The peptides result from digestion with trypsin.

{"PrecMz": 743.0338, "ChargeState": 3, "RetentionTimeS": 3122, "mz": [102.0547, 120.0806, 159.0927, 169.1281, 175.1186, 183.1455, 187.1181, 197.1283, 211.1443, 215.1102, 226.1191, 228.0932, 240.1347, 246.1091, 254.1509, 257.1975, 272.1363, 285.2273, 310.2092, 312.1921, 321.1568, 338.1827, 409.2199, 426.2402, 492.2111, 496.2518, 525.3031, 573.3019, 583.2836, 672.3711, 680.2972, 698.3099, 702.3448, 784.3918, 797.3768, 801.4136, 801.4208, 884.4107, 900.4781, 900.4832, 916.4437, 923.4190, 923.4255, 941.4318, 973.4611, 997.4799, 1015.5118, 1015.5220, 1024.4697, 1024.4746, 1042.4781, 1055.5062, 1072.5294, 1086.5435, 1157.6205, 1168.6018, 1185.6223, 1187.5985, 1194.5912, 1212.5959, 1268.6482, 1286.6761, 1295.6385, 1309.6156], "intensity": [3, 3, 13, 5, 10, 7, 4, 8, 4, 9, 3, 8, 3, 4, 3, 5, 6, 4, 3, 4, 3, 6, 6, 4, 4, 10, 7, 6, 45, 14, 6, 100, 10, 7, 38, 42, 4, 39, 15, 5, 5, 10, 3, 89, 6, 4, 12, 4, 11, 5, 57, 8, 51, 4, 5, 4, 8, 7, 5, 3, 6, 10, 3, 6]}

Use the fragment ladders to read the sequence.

The neutral mass calculated from the precursor m/z 743.0338 and charge 3+ is 2226.080 Da.

y series, reading in from the C-terminus, initial value water plus a proton (19.018):
y1 175.1186: +156.1008 = R
y2 338.1827: +163.0641 = Y
y3 409.2199: +71.0372 = A
y4 496.2518: +87.0319 = S
y5 583.2836: +87.0318 = S
y6 698.3099: +115.0263 = D
y7 797.3768: +99.0669 = V
y8 884.4107: +87.0339 = S
y9 941.4318: +57.0211 = G
y10 1042.4781: +101.0463 = T
y12 1212.5959: +170.1178 = tentatively A + V, or G + L/I, order unknown
MH+ minus the last y ion: 1014.49 = an unread stretch

Starting from a proton (1.007), the b series reads from the N-terminus:
b2 197.1283: +196.1210 = tentatively P + V, order unknown
b3 310.2092: +113.0809 = L/I
b5 525.3031: +215.0939 = tentatively N + T, or Q + S, order unknown
b6 672.3711: +147.0680 = F
b7 801.4136: +129.0425 = E
b8 900.4832: +99.0696 = V
b9 1015.5118: +115.0286 = D
b10 1072.5294: +57.0176 = G
b11 1185.6223: +113.0929 = L/I

These singly charged ions give only part of the sequence: (196.1210 Da)L(215.0939 Da)FEVDGLTGSVDSSAYR. L = Leu or Ile.

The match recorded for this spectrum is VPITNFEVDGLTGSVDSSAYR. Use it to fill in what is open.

196.1210: VP, 196.121 by calculation
215.0939: TN, 215.091 by calculation
Whole peptide: calculated 2226.080 Da, measured 2226.080.

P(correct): 99%
Peak identities:
y1 175.1186
y2 338.1827
y3 409.2199
y4 496.2518
y5 583.2836
y6 698.3099
y7 797.3768
y8 884.4107
y9 941.4318
y10 1042.4781
y12 1212.5959
b2 197.1283
b3 310.2092
b5 525.3031
b6 672.3711
b7 801.4136
b8 900.4832
b9 1015.5118
b10 1072.5294
b11 1185.6223
y2-NH3 321.1568
y6-H2O 680.2972
y9-H2O 923.4190
y10-H2O 1024.4697
b7-NH3 784.3918
b10-NH3 1055.5062
b12-H2O 1268.6482
a11 1157.6205
int(PI) 211.1443
int(TGS) 246.1091
int(PIT) 312.1921
int(TNFE) 492.2111
int(PITNF) 573.3019
int(PITNFE) 702.3448
immonium E 102.0547
immonium F 120.0806